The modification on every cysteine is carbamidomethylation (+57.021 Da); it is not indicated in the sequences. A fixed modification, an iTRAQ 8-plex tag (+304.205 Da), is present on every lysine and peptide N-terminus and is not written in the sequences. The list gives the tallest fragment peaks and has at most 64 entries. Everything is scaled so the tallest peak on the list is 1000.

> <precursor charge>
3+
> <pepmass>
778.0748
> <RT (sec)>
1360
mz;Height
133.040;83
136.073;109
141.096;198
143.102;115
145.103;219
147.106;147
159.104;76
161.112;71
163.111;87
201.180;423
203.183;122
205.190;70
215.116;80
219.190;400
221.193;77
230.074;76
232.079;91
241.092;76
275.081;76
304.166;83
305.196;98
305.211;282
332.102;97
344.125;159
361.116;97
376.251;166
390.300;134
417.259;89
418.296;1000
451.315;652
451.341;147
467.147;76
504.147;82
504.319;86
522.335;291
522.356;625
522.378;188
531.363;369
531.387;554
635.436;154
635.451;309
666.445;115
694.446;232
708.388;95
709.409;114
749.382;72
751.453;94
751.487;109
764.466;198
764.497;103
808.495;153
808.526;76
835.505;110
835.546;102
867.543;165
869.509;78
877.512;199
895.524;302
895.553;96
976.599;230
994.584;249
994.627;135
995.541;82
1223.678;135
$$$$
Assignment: IIYGGSVN[Deamidated]GGNCAELAK (prob. 70%); or IIYGGSVNGGN[Deamidated]CAELAK (prob. 15%); or IIYGGSVNGGNCAELAK isolated at M+1 (prob. 10%)
Peak annotations (first sequence): y1 = 451.315; y2 = 522.356; y3 = 635.436; y4 = 764.497; y5 = 835.505; y6 = 995.541; b1 = 418.296; b2 = 531.387; b3 = 694.446; b4 = 751.453; b5 = 808.495; b6 = 895.524; b7 = 994.584; b10 = 1223.678; b6-H2O = 877.512; a1 = 390.300; a3 = 666.445; internal NC = 275.081; internal GNC = 332.102; internal CAE = 361.116; intact tag = 305.211

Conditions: Sample: Arachis hypogaea. Peptides were produced with trypsin as the protease. The peptides were measured on TripleTOF 5600.